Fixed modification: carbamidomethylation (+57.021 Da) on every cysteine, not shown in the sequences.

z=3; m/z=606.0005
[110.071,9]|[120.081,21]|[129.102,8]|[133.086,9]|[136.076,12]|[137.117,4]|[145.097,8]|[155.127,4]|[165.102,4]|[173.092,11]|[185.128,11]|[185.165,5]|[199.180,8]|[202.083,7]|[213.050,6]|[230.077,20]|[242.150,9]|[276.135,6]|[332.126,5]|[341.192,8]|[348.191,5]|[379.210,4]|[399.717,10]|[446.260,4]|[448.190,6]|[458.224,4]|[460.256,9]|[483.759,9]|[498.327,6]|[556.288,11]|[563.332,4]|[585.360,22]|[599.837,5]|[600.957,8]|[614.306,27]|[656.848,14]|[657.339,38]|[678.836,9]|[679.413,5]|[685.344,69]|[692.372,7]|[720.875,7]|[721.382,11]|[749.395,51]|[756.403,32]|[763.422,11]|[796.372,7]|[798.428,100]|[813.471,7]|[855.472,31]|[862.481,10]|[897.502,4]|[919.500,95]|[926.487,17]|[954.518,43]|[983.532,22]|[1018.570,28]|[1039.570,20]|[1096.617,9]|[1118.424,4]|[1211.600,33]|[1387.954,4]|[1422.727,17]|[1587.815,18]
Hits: {"VAHALAEGLGVIACIGEK(+8.01)": 0.99}
Precursor error: -0.4 ppm
Matched intensity: 48%
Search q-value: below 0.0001
Source protein: Triosephosphate isomerase (TPI1, P60174)
Protein positions: 114-131
Organism: Homo sapiens
Measured neutral mass: 1814.980 Da
Residues the ladder does not order: V1-A4, L5-A6, C14-I15, G16-E17
Fragment assignments:
immonium H 110.071
y1-H2O 137.117
y1 155.127
internal AL 185.128
y3 341.192
b4 379.210
y7 2+ 399.717
b10 2+ 460.256
b6 563.332
y5 614.306
y6 685.344
b7 692.372
b8 749.395
y7 798.428
b9 862.481
y8 897.502
b10 919.500
y9 954.518
b11 1018.570

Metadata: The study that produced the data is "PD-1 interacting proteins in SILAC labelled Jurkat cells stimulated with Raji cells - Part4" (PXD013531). Organism of origin: Homo sapiens. Sample details: strain: Jurkat T cells with heavy-labelled Raji B cells; material: PD-1-OST affinity-purified complexes from cell lysate; extract: Strep-Tactin affinity purification. The sample was digested using trypsin. Instrument | Orbitrap Fusion Lumos. Note that fragments of known charge are reported as if singly charged.